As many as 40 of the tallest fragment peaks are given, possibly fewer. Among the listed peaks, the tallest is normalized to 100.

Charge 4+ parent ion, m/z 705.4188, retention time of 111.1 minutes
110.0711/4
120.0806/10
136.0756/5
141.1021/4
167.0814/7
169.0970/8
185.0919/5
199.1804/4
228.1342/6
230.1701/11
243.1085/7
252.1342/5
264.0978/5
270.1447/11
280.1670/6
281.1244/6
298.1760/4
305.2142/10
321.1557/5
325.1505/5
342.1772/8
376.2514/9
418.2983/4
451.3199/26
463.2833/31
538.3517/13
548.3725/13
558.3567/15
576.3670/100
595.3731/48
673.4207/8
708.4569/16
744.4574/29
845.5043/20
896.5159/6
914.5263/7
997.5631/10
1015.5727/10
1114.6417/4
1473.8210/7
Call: [+304.2071]-ASIPATSTVQNVLINPSLIGSK[+304.2071] - secure, 99%
Modified residues: a TMTpro tag on the N-terminus and a TMTpro tag on K22
Formula: C113[13C]14H218N28[15N]4O38
Precursor mass error: +0.0 ppm
Explained intensity: 85%
Cleavages seen: 11 of 21
Fragment matches: 576.37 -> b3; 595.37 -> y3; 463.28 -> b2; 744.46 -> b5; 451.32 -> y1; 845.50 -> b6; 708.46 -> y4; 558.36 -> b3-H2O; 538.35 -> y2; 548.37 -> a3; 270.14 -> internal PAT; 305.21 -> intact tag; 1015.57 -> b8-H2O; 376.25 -> b1; 673.42 -> b4; 342.18 -> internal VQN; 169.10 -> internal PA; 914.53 -> b7-H2O; 1473.82 -> b12; 243.11 -> internal QN; 167.08 -> internal PS-H2O; 280.17 -> internal SIP-H2O; 228.13 -> internal VQ; 252.13 -> internal PAT-H2O; 185.09 -> internal PS; 1114.64 -> b9-H2O; 298.18 -> internal SIP; 141.10 -> internal PA-CO

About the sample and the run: Sample from Mus musculus. Sample conditions: material: chondrocytes; extract: total protein (unenriched); fraction: 07. The digesting enzyme was trypsin. The mass spectrometer used for acquisition was Orbitrap Fusion Lumos.